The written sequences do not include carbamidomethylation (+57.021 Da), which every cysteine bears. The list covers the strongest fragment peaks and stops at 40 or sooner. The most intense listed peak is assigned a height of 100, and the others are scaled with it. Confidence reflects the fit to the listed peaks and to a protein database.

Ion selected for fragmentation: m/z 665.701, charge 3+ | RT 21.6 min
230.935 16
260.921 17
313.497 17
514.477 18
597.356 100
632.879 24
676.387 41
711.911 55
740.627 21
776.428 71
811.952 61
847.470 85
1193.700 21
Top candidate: TSIAAEASAPPPEKVAAKTR (confidence 90%)
Modified residues: none
Formula: C86H147N25O29
Intensity explained: 84%
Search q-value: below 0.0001
Protein match: Putative ABC transporter-binding protein (FEAC_27220, A0A0D8FQH5)
Protein positions: 375-394
Taxon: Ferrimicrobium acidiphilum
Observed mass: 1994.081 Da
Stretches of unproven order: T1-I3, P10-R20
Fragment assignments: {"y11^2": 597.356, "y17^2": 847.470, "y15^2": 776.428, "y16^2": 811.952, "y14^2": 711.911, "y13^2": 676.387, "y12^2": 632.879, "y11": 1193.700}

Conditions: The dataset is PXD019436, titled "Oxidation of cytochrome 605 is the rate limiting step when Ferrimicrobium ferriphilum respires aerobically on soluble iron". Species sampled: Ferrimicrobium acidiphilum DSM 19497. Sample details: strain: DSM 19497; material: cells. The digesting enzyme was trypsin. Fragmentation: HCD; instrument: Orbitrap Fusion.